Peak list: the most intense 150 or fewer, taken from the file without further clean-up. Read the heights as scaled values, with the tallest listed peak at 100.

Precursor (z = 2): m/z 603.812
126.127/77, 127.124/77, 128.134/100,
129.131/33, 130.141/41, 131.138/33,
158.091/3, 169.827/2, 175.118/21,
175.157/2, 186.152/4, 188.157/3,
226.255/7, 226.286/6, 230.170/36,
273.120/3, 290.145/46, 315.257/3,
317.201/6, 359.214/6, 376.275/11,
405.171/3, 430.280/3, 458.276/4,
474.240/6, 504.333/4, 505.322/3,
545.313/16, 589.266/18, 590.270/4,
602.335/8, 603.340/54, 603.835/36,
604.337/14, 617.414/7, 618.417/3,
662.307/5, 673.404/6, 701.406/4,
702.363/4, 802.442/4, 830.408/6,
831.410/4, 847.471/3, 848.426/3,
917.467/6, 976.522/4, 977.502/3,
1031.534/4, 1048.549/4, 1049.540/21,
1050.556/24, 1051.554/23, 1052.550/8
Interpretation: (+229.16)-SLDGVTN(+0.98)DR (prob. 0.99)
Modifications: a TMT 6/10/11-plex tag on the N-terminus and deamidation on N7; Chemical formula: C46[13C]4H84N13[15N]O20; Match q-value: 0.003; From protein: 7-dehydrocholesterol reductase (DHCR7, Q9UBM7); Location: 14-22; Taxon: Homo sapiens; Measured neutral mass: 1205.609 Da
Fragment annotation: 126.127: reporter | 127.124: reporter | 128.134: reporter | 129.131: reporter | 130.141: reporter | 131.138: reporter | 158.091: y1-NH3 | 175.118: y1 | 230.170: cleaved tag | 273.120: y2-NH3 | 290.145: y2 | 317.201: b1 | 405.171: y3 | 430.280: b2 | 545.313: b3 | 662.307: y6 | 673.404: a5 | 701.406: b5 | 802.442: b6 | 917.467: b7

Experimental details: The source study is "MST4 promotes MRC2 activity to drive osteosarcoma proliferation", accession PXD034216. Material from Homo sapiens was analysed. Digest: trypsin. Recorded with HCD fragmentation (instrument: Orbitrap Fusion).